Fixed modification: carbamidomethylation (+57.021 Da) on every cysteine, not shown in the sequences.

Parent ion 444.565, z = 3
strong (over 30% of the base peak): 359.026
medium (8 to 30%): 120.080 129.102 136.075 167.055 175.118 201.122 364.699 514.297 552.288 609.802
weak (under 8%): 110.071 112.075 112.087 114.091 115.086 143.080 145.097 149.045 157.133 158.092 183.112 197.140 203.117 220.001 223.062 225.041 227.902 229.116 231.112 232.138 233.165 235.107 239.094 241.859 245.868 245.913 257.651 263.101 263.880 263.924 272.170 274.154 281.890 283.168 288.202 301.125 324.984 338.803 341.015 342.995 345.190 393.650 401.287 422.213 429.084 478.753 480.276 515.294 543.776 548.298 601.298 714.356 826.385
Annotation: y1+ = 175.118, y2+ = 272.170, y4++ = 283.168, y5++ = 364.699, y6++ = 422.213, y7++ = 478.753, y8++ = 552.288, y9++ = 609.802, b2+ = 229.116, y1-NH3+ = 158.092, y4-NH3+ = 548.298, y6-NH3+ = 826.385, y8-NH3++ = 543.776, a2+ = 201.122, immonium H = 110.071, immonium R-NH3 = 112.087, immonium F = 120.080, immonium Y = 136.075
Leading candidate: LDFIDYHRPR
Estimated confidence: near certain
Close rivals: none
Mods: none
Chemical formula: C61H90N18O16
Calculated monoisotopic mass: 1330.6782 Da
Matched intensity: 36%
Cleavages seen: 8 of 9
Neutral mass: 1330.673 Da
Order not shown by the fragments: H7-R8

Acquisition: The sample under study is from Nitrospira moscoviensis. Sample details: run type: fraction series; strain: M-1; genome: NZ_CP011801.1; material: cells; medium: NOB mineral salts medium with nitrite; setting: membrane bioreactor, steady state; extract: soluble protein fraction, high pH reversed-phase fractionated; fraction: high pH fraction 4. Proteins were proteolysed with trypsin. Spectra from Q Exactive.